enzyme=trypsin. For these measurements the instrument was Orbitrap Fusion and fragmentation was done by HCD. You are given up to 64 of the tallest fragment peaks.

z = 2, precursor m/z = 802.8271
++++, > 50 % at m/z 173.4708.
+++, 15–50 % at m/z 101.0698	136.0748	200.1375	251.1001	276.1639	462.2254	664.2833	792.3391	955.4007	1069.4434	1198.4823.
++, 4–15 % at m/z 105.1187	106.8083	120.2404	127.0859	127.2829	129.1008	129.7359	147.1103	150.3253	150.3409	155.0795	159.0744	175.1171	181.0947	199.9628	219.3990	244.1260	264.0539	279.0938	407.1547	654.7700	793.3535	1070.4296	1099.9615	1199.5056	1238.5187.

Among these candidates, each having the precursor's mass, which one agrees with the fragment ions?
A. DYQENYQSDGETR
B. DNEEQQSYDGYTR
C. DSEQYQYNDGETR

A

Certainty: very strong
Peak assignments: immonium Q at 101.0698 | immonium Y at 136.0748 | y1 at 175.1171 | a2 at 251.1001 | y2 at 276.1639 | b2 at 279.0938 | b3 at 407.1547 | y4 at 462.2254 | y11-18^2 at 654.7700 | y6 at 664.2833 | y7 at 792.3391 | y8 at 955.4007 | y9 at 1069.4434 | y10 at 1198.4823